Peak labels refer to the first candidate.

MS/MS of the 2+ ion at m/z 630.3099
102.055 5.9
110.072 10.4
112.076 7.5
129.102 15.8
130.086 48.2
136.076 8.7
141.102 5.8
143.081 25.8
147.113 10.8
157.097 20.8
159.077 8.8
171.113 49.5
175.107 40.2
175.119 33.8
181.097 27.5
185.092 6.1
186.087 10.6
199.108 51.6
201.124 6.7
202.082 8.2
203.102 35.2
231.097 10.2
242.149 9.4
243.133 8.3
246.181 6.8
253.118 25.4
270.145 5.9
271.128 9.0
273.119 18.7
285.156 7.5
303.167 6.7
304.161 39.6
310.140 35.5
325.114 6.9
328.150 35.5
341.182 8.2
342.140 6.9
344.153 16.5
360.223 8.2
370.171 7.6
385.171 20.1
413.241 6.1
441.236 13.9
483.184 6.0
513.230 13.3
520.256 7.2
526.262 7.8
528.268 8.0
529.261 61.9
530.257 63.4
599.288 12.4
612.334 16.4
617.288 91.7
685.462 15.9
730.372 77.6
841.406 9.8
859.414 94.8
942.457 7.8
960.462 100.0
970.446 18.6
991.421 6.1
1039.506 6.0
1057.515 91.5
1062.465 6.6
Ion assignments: 175.119: y1, 304.161: y2, 530.257: y4, 617.288: y5, 859.414: y7, 960.462: y8, 1057.515: y9, 529.261: y9++, 203.102: b2, 513.230: y4-NH3, 841.406: y7-H2O, 942.457: y8-H2O, 1039.506: y9-H2O, 520.256: y9-H2O++, 185.092: b2-H2O, 175.107: a2, 171.113: int TP-CO, 181.097: int TP-H2O, 199.108: int TP, 201.124: int LS, 231.097: int TE, 243.133: int EL, 310.140: int PTE-H2O, 328.150: int PTE, 441.236: int PTEL, 528.268: int PTELS, 102.055: imm. E
Proposed peptide: TTPTELSPEER
Est. probability: 0.99
Mods: none
Mass error: +0.9 ppm
Intensity explained: 65%
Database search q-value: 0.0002
From protein: Caper, isoform A (Caper, Q9VM49)
Position in protein: 224-234
Species: Drosophila melanogaster
Measured neutral mass: 1258.605 Da
Order taken from the database: E5-L6, P8-E9

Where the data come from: Organism(s): Drosophila melanogaster. Protein digestion was performed with trypsin. The mass spectrometer used was Q Exactive, with HCD as the fragmentation method.